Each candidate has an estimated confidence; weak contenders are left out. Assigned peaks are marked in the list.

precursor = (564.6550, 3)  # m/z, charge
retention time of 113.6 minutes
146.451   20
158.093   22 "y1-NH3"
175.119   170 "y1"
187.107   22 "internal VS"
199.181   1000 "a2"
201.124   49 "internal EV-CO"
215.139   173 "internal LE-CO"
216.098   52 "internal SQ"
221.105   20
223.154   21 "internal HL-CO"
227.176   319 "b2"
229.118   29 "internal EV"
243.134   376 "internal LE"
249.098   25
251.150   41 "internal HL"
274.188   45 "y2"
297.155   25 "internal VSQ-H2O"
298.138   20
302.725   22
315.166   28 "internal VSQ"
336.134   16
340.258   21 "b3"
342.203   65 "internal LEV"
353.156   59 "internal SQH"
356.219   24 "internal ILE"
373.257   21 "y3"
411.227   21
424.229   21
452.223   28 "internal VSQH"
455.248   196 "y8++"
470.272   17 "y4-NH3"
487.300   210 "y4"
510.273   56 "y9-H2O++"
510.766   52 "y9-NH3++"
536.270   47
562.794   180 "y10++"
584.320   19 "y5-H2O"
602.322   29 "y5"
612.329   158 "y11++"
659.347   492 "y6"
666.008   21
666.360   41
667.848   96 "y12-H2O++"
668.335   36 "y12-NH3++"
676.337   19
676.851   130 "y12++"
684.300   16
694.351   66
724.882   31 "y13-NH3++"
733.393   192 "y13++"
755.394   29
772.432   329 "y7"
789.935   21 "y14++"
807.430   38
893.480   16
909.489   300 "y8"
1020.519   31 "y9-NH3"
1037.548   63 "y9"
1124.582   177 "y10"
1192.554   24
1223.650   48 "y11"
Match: LILEVSQHLGDNVVR [almost certain]
Modifications: none
Calculated mass: 1690.9366 Da
Mass error: +3.9 ppm
Bonds covered: 14 of 14

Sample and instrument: Species listed for the study: Caenorhabditis elegans and Homo sapiens. The proteins underwent trypsin digestion. MS instrument: Q Exactive HF | fragmentation: HCD.